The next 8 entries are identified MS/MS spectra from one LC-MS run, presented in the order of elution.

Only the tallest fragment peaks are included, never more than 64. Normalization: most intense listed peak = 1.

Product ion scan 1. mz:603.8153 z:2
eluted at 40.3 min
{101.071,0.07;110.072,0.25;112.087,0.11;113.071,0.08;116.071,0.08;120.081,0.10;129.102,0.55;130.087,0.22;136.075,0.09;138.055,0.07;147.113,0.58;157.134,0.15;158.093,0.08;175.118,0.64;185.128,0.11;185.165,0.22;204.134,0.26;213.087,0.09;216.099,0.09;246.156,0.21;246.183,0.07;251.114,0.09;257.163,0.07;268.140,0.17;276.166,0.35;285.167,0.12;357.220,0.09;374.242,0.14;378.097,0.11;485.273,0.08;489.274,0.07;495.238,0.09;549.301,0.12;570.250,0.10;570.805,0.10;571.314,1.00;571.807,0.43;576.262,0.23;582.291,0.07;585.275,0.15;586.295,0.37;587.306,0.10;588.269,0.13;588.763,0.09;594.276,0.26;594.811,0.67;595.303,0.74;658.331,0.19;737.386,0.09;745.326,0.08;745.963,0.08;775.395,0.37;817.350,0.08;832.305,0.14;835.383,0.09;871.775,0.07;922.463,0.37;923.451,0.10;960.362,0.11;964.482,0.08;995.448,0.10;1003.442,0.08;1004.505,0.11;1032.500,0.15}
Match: QRFPETSSVR
Reliability: 0.90
Alternative assignments: n/a
PTMs: none
Precursor mass error: +0.6 ppm
Order not fixed by the main ion series: Q1-R2, P4-E5, T6-V9
Fragment ions:
m/z 175.12: y1
m/z 549.30: y5
m/z 775.40: y7
m/z 922.46: y8
m/z 285.17: b2
m/z 658.33: b5
m/z 1032.50: b9
m/z 158.09: y1-NH3
m/z 257.16: y2-NH3
m/z 268.14: b2-NH3
m/z 101.07: a1
m/z 594.81: p-H2O++
m/z 595.30: p-NH3++
m/z 112.09: immonium R-NH3
m/z 120.08: immonium F

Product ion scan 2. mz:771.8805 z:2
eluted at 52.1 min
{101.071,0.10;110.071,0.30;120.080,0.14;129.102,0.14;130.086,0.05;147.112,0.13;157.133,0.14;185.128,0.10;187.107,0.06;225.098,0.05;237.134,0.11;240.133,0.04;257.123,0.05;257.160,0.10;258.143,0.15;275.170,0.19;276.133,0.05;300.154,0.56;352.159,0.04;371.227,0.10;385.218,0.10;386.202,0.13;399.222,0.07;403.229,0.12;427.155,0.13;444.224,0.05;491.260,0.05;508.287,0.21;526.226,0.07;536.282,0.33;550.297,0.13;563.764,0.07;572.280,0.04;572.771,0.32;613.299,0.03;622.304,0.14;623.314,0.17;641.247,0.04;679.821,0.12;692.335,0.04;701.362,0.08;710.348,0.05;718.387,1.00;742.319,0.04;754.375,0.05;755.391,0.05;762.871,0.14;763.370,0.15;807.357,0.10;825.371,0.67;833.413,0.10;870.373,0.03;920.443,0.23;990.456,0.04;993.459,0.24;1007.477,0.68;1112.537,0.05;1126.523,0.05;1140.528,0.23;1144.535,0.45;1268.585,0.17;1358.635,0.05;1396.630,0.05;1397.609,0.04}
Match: ALDVHSSDPAFQQK
Reliability: 0.99
Alternative assignments: n/a
PTMs: none
Precursor mass error: -0.6 ppm
Order not fixed by the main ion series: A1-L2, P9-A10
Fragment ions:
m/z 147.11: y1
m/z 275.17: y2
m/z 403.23: y3
m/z 550.30: y4
m/z 718.39: y6
m/z 833.41: y7
m/z 920.44: y8
m/z 1007.48: y9
m/z 1144.54: y10
m/z 572.77: y10++
m/z 622.30: y11++
m/z 1358.64: y12
m/z 679.82: y12++
m/z 185.13: b2
m/z 300.15: b3
m/z 399.22: b4
m/z 536.28: b5
m/z 623.31: b6
m/z 710.35: b7
m/z 825.37: b8
m/z 993.46: b10
m/z 1140.53: b11
m/z 1268.59: b12
m/z 129.10: y1-H2O
m/z 130.09: y1-NH3
m/z 257.16: y2-H2O
m/z 258.14: y2-NH3
m/z 385.22: y3-H2O
m/z 386.20: y3-NH3
m/z 701.36: y6-NH3
m/z 990.46: y9-NH3
m/z 1126.52: y10-H2O
m/z 563.76: y10-H2O++
m/z 613.30: y11-H2O++
m/z 692.34: b7-H2O
m/z 807.36: b8-H2O
m/z 157.13: a2
m/z 371.23: a4
m/z 508.29: a5
m/z 1112.54: a11
m/z 762.87: p-H2O++
m/z 763.37: p-NH3++
m/z 225.10: internal HS
m/z 237.13: internal VH
m/z 257.12: internal QQ
m/z 276.13: internal FQ
m/z 352.16: internal DVH
m/z 427.16: internal HSSD
m/z 444.22: internal PAFQ
m/z 572.28: internal PAFQQ
m/z 101.07: immonium Q
m/z 110.07: immonium H
m/z 120.08: immonium F

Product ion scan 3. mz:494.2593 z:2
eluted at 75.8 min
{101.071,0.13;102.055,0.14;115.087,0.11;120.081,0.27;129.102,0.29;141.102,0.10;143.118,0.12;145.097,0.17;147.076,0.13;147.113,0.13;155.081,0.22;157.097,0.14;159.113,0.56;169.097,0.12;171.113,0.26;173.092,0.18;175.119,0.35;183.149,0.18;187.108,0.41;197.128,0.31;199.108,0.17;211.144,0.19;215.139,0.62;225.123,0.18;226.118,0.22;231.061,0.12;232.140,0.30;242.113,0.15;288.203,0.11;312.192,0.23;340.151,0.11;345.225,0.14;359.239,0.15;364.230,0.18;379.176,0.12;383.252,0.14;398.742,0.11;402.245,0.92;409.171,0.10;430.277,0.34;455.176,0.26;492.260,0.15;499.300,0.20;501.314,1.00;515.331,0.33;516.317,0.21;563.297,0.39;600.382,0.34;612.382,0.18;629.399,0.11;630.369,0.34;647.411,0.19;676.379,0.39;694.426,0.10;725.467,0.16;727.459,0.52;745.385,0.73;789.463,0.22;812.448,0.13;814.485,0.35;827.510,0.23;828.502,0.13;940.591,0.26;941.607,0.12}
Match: ELDDLGIGR
Reliability: 0.99
Alternative assignments: n/a
PTMs: none
Precursor mass error: +0.8 ppm
Order not fixed by the main ion series: E1-L2
Fragment ions:
m/z 175.12: y1
m/z 232.14: y2
m/z 345.23: y3
m/z 402.25: y4
m/z 515.33: y5
m/z 745.39: y7
m/z 225.12: b2-H2O
m/z 340.15: b3-H2O
m/z 455.18: b4-H2O
m/z 102.06: a1
m/z 215.14: a2
Probably mixed in: VSPQKLNLVAAAIR [z=3] - b2 187.11, y2 288.20, y3 359.24, y4 430.28, y5 501.31, y6 600.38, y8 827.51, y9 940.59

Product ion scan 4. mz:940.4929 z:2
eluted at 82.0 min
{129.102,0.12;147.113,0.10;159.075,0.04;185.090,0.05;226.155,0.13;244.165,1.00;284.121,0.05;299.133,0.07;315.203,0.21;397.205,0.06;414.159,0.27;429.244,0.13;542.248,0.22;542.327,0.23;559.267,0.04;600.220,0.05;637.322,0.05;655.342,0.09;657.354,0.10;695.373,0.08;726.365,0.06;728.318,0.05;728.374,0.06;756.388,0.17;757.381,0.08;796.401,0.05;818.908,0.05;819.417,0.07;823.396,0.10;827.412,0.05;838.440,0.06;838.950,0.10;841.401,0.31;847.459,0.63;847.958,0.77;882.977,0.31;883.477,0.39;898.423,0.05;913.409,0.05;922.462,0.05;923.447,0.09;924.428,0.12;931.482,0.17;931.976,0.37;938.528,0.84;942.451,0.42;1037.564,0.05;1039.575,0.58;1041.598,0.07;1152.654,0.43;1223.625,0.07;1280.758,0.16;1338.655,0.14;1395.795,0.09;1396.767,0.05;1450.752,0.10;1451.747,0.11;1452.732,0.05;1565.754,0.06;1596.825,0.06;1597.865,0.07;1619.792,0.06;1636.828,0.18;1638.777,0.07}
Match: DAPSNDKLTPLADLNAPK
Reliability: 0.99
Alternative assignments: n/a
PTMs: none
Precursor mass error: +1.4 ppm
Order not fixed by the main ion series: S4-N5, P10-A12
Fragment ions:
m/z 147.11: y1
m/z 244.17: y2
m/z 315.20: y3
m/z 429.24: y4
m/z 542.33: y5
m/z 657.35: y6
m/z 938.53: y9
m/z 1039.58: y10
m/z 1152.65: y11
m/z 1280.76: y12
m/z 1395.80: y13
m/z 847.46: y16++
m/z 882.98: y17++
m/z 284.12: b3
m/z 600.22: b6
m/z 728.32: b7
m/z 841.40: b8
m/z 942.45: b9
m/z 1223.63: b12
m/z 1338.66: b13
m/z 1451.75: b14
m/z 726.37: b14++
m/z 1565.75: b15
m/z 1636.83: b16
m/z 818.91: b16++
m/z 129.10: y1-H2O
m/z 226.16: y2-H2O
m/z 838.44: y16-H2O++
m/z 838.95: y16-NH3++
m/z 823.40: b8-H2O
m/z 924.43: b9-H2O
m/z 1619.79: b16-NH3
m/z 159.08: a2
m/z 931.48: p-H2O++
m/z 931.98: p-NH3++
m/z 185.09: internal PS
m/z 299.13: internal PSN
m/z 397.21: internal PLAD
m/z 414.16: internal PSND
m/z 655.34: internal PSNDKL
m/z 819.42: b16++ M+1
m/z 847.96: y16++ M+1
m/z 883.48: y17++ M+1

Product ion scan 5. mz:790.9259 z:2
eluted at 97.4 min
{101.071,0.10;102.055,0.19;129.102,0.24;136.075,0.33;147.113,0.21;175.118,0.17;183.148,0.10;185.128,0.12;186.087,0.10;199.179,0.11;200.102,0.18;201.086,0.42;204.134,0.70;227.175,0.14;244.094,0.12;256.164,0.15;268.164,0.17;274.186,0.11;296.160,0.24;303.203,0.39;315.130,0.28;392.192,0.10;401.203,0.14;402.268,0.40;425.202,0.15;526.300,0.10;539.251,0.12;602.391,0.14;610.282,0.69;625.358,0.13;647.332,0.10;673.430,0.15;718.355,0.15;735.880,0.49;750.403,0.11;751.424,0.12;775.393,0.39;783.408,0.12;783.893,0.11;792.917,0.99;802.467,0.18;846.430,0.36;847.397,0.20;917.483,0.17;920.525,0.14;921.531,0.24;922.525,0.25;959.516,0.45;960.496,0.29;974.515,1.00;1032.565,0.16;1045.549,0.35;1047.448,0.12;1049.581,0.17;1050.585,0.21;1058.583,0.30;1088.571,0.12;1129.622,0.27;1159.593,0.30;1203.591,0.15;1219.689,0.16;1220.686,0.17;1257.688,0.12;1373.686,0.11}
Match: AGAYGIQGLAGTFVQK
Reliability: 0.90
Alternative assignments: n/a
PTMs: none
Precursor mass error: +0.9 ppm
Order not fixed by the main ion series: A1-A3, Y4-Q7, A10-Q15
Fragment ions:
m/z 147.11: y1
m/z 750.40: y7
m/z 920.53: y9
m/z 200.10: b3
m/z 718.36: b8
m/z 129.10: y1-H2O
m/z 101.07: a2
m/z 136.08: immonium Y

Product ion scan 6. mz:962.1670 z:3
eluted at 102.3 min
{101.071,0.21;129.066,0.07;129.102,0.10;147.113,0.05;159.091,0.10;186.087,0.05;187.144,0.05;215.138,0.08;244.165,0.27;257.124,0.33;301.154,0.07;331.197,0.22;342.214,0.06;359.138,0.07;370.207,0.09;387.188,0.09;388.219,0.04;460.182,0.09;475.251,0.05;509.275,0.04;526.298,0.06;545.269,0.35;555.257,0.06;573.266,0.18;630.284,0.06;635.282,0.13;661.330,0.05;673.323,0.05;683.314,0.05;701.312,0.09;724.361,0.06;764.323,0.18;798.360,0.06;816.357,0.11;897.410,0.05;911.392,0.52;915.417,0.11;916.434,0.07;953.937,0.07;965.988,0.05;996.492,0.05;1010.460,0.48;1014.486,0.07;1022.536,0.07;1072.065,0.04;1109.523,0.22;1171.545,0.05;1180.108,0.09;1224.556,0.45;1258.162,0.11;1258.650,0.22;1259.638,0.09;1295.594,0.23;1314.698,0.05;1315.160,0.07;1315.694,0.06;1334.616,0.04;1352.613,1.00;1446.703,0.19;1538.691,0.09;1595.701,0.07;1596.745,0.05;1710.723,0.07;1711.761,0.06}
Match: AGQLGVDTVIVEAGKPGGTC[Carbamidomethyl]LTVGC[Carbamidomethyl]IPSK
Reliability: 0.90
Alternative assignments: n/a
PTMs: carbamidomethylation on C20 and carbamidomethylation on C25
Precursor mass error: -1.5 ppm
Order not fixed by the main ion series: A1-G2, G5-V6, D7-T8, V11-K15, P16-V23, G24-I26, P27-S28
Fragment ions:
m/z 147.11: y1
m/z 331.20: y3
m/z 661.33: y6
m/z 1446.70: y14
m/z 965.99: y19++
m/z 1022.54: y20++
m/z 1072.07: y21++
m/z 1180.11: y23++
m/z 1258.16: y25++
m/z 1314.70: y26++
m/z 129.07: b2
m/z 257.12: b3
m/z 370.21: b4
m/z 526.30: b6
m/z 129.10: y1-H2O
m/z 509.28: b6-NH3
m/z 724.36: b8-H2O
m/z 101.07: a2
m/z 342.21: a4
Probably mixed in: LTDGWGADVVFEC[Carbamidomethyl]SGSPK [z=2] - b2 215.14, y2 244.17, b4 387.19, y4 388.22, y5 475.25, b5 573.27, b6 630.28, y6 635.28, y7 764.32, b8 816.36, y8 911.39, b9 915.42, y9 1010.46, b10 1014.49, y10 1109.52, y11 1224.56, y12 1295.59, y13 1352.61, y14 1538.69

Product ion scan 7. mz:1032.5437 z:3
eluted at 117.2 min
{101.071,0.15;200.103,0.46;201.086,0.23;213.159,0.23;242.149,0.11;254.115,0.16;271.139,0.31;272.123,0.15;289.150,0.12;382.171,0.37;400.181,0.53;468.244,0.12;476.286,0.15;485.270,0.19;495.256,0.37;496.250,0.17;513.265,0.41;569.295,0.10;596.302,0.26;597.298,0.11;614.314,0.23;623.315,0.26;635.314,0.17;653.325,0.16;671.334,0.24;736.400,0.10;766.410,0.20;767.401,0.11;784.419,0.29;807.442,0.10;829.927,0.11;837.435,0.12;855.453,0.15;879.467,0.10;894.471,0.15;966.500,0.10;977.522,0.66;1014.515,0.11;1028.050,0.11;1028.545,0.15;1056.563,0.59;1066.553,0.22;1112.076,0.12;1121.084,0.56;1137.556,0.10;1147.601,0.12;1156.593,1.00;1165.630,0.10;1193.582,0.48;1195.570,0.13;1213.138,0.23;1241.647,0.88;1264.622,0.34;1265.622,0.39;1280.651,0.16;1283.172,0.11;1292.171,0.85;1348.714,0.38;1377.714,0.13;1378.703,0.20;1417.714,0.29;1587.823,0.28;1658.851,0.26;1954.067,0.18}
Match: EAAQLTGLAEGTPVVAGLHDVTASALGAGGYAK
Reliability: 0.99
Alternative assignments: n/a
PTMs: none
Precursor mass error: +5.1 ppm
Order not fixed by the main ion series: E1-A2, P13-V14, G17-L18, T22-A23, G27-A28, G29-K33
Fragment ions:
m/z 495.26: y5
m/z 623.32: y7
m/z 736.40: y8
m/z 807.44: y9
m/z 894.47: y10
m/z 1066.55: y12
m/z 1165.63: y13
m/z 1280.65: y14
m/z 1417.71: y15
m/z 1587.82: y17
m/z 1658.85: y18
m/z 829.93: y18++
m/z 879.47: y19++
m/z 1954.07: y21
m/z 977.52: y21++
m/z 1028.05: y22++
m/z 1056.56: y23++
m/z 1121.08: y24++
m/z 1156.59: y25++
m/z 1213.14: y26++
m/z 1241.65: y27++
m/z 1292.17: y28++
m/z 1348.71: y29++
m/z 201.09: b2
m/z 272.12: b3
m/z 400.18: b4
m/z 513.27: b5
m/z 614.31: b6
m/z 671.33: b7
m/z 784.42: b8
m/z 855.45: b9
m/z 1147.60: y13-H2O
m/z 1112.08: y24-H2O++
m/z 1283.17: y28-H2O++
m/z 254.12: b3-H2O
m/z 382.17: b4-H2O
m/z 596.30: b6-H2O
m/z 653.33: b7-H2O
m/z 766.41: b8-H2O
m/z 767.40: b8-NH3
m/z 837.44: b9-H2O
m/z 966.50: b10-H2O
m/z 485.27: a5
m/z 200.10: internal AQ
m/z 242.15: internal QL
m/z 271.14: internal AAQ
m/z 101.07: immonium Q
m/z 1028.55: y22++ M+1

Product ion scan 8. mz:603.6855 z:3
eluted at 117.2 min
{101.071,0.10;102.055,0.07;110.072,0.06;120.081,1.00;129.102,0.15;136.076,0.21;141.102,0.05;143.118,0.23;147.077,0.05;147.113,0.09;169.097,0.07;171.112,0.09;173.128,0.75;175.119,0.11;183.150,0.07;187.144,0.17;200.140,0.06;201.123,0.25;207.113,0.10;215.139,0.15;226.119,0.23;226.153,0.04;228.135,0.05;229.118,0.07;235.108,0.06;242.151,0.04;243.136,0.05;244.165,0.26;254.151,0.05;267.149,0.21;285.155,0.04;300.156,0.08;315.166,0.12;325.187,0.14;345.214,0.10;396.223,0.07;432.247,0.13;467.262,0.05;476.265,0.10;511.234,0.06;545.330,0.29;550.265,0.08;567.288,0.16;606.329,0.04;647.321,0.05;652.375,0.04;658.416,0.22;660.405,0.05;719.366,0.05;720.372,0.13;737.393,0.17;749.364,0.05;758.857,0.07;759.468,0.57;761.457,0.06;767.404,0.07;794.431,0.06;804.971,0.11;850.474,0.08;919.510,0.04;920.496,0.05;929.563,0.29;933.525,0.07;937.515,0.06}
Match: SIPQVANGLGITILSTPK
Reliability: 0.99
Alternative assignments: n/a
PTMs: none
Precursor mass error: -3.4 ppm
Order not fixed by the main ion series: S1-I2, P3-G8
Fragment ions:
m/z 147.11: y1
m/z 244.17: y2
m/z 345.21: y3
m/z 432.25: y4
m/z 545.33: y5
m/z 658.42: y6
m/z 759.47: y7
m/z 929.56: y9
m/z 804.97: y16++
m/z 201.12: b2
m/z 767.40: b8
m/z 937.52: b10
m/z 129.10: y1-H2O
m/z 919.51: b10-H2O
m/z 920.50: b10-NH3
m/z 173.13: a2
m/z 228.14: internal GLG
m/z 285.16: internal VAN
m/z 325.19: internal PQV
m/z 396.22: internal PQVA
m/z 567.29: internal PQVANG
m/z 101.07: immonium Q

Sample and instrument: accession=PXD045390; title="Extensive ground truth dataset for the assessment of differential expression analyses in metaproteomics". Digestion was done with trypsin. The spectra come from Orbitrap Exploris 480, and fragmentation was by HCD.